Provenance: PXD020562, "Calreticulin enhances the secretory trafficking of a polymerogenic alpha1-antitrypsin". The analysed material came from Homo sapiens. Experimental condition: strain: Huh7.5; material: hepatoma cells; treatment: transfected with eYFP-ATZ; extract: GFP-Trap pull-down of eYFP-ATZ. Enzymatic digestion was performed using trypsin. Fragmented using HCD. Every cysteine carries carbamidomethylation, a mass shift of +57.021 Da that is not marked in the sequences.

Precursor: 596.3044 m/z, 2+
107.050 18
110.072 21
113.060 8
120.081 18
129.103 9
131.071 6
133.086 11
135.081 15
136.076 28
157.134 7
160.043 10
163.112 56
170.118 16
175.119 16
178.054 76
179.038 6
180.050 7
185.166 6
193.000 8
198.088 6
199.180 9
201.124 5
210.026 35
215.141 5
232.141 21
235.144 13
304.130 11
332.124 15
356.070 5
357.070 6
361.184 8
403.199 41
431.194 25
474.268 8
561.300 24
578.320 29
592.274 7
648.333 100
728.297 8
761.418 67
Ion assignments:
136.076 Y immonium
175.119 y1
201.124 int(LS)
232.141 y2
304.130 a3
332.124 b3
361.184 y3
403.199 a4
431.194 b4
474.268 y4
561.300 y5
648.333 y6
761.418 y7
Sequence: (pyro)-QGYVLSSIEGR (prob. 99%)
Formula: C52H82N14O18; Theoretical neutral mass: 1190.5932 Da; Precursor error: +0.9 ppm; Backbone bonds with an ion: 8 of 10; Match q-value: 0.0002; Measured neutral mass: 1190.594 Da